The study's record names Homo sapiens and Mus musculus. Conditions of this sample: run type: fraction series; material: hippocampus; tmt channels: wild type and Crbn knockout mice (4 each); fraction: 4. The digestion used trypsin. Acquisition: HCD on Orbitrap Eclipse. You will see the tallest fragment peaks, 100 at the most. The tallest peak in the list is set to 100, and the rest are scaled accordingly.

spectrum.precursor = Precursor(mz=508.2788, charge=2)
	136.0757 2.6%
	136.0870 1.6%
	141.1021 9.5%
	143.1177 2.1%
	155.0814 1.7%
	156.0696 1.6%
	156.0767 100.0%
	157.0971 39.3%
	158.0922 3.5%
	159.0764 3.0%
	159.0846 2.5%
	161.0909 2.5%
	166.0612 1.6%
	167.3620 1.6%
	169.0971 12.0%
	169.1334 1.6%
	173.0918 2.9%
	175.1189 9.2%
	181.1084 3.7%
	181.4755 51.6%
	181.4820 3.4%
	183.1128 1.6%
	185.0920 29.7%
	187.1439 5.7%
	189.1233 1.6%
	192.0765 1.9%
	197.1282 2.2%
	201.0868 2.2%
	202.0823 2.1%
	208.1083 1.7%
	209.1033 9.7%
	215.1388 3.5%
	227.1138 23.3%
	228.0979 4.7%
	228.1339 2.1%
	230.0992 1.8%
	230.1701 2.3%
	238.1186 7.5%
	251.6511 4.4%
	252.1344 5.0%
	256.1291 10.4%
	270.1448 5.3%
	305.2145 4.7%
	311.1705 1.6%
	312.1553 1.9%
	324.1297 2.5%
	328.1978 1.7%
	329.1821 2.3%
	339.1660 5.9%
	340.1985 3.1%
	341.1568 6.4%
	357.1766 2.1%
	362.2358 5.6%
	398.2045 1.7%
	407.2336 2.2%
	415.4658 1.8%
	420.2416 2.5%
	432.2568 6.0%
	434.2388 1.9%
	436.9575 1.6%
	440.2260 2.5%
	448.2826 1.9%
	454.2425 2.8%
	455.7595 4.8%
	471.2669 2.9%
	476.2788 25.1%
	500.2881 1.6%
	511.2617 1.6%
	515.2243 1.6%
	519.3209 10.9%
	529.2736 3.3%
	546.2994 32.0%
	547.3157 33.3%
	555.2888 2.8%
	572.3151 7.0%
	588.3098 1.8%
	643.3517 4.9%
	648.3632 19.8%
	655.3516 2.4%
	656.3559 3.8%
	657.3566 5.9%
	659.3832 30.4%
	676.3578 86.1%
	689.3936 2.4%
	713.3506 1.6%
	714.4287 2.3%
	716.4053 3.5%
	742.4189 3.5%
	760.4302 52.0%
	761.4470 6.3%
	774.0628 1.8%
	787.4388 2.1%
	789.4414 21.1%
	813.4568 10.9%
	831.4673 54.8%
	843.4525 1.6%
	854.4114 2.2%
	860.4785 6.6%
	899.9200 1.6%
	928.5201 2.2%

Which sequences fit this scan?
[TMTpro]-GNAELAH (98%)

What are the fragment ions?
{"y1": 156.0767, "y2": 227.1138, "y3": 340.1985, "b1": 362.2358, "b2": 476.2788, "b3": 547.3157, "b4": 676.3578, "b5": 789.4414, "b6": 860.4785, "y2-H2O": 209.1033, "b6-NH3": 843.4525, "a2": 448.2826, "a3": 519.3209, "a4": 648.3632, "a5": 761.4470, "cleaved tag": 305.2145}

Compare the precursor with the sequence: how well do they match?
With a calculated m/z of 508.2782, the error comes to +1.1 ppm.

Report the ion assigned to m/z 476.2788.
The ion at m/z 476.2788 is b2, corresponding to the first 2 residues (GN), charge 1+.